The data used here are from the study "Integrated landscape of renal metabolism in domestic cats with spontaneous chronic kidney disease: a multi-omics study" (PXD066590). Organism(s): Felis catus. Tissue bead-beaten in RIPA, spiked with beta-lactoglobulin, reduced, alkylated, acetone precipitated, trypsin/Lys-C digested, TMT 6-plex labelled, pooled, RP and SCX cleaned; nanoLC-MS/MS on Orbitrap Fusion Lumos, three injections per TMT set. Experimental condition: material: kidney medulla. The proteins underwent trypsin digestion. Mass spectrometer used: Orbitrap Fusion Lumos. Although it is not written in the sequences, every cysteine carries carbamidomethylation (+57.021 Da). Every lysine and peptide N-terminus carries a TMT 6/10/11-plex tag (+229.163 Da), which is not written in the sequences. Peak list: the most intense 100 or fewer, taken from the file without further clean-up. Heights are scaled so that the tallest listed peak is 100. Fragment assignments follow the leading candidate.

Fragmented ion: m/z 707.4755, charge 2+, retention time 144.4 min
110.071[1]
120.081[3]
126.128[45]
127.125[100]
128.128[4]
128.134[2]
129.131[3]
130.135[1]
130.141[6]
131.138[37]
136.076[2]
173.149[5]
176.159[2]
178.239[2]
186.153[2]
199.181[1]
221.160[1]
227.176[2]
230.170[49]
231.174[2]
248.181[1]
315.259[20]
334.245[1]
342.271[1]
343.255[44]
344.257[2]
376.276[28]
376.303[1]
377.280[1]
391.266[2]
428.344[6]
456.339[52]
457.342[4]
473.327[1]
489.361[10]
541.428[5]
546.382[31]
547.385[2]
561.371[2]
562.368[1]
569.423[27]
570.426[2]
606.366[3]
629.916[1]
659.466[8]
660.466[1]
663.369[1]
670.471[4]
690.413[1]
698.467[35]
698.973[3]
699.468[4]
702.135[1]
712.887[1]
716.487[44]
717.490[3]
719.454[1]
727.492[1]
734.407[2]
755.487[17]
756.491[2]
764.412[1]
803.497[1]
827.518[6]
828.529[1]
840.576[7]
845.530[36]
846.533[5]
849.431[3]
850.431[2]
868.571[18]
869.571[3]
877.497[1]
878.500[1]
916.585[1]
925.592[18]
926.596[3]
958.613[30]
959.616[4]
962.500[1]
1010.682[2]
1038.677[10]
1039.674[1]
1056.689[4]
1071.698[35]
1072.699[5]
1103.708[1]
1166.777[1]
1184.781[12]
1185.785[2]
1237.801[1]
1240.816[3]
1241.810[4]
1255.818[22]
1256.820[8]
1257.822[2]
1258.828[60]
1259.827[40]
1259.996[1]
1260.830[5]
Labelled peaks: y1 +K at 376.276; y2 +L at 489.361; y3 +G at 546.382; y4 +L at 659.466; y5 +G at 716.487; y6 +E at 845.530; y7 +I at 958.613; y8 +L at 1071.698; b1 +L at 343.255; b2 +L at 456.339; b3 +I at 569.423; b4 +E at 698.467; b5 +G at 755.487; b6 +L at 868.571; b7 +G at 925.592; b8 +L at 1038.677; y6-18 at 827.518; a1 at 315.259; a2 at 428.344; a3 at 541.428; a4 at 670.471; a5 at 727.492; a6 at 840.576; a8 at 1010.682; internal LI-28 at 199.181; internal LI at 227.176; cleaved tag at 230.170; tag reporter at 126.128; tag reporter at 127.125; tag reporter at 128.128; tag reporter at 128.134; tag reporter at 129.131; tag reporter at 130.135; tag reporter at 130.141; tag reporter at 131.138; cleaved tag isotope at 231.174; b1 isotope at 344.257; y1 isotope at 377.280; b2 isotope at 457.342; y3 isotope at 547.385; b3 isotope at 570.426; y4 isotope at 660.466; b4 isotope at 699.468; y5 isotope at 717.490; b5 isotope at 756.491; y6-18 isotope at 828.529; y6 isotope at 846.533; b6 isotope at 869.571; b7 isotope at 926.596; y7 isotope at 959.616; b8 isotope at 1039.674; y8 isotope at 1072.699
First choice: LLIEGLGLK
Est. probability: 99%
PTMs: only the fixed ones
Formula: C61[13C]8H122N12[15N]2O16
Mass error: -0.6 ppm
Cleavages seen: 8 of 8
Protein match: Alpha-methylacyl-CoA racemase (SLC45A2, A0ABI7Y157)
Protein's organism: Felis catus
Neutral mass: 1412.936 Da
Order not shown by the fragments: none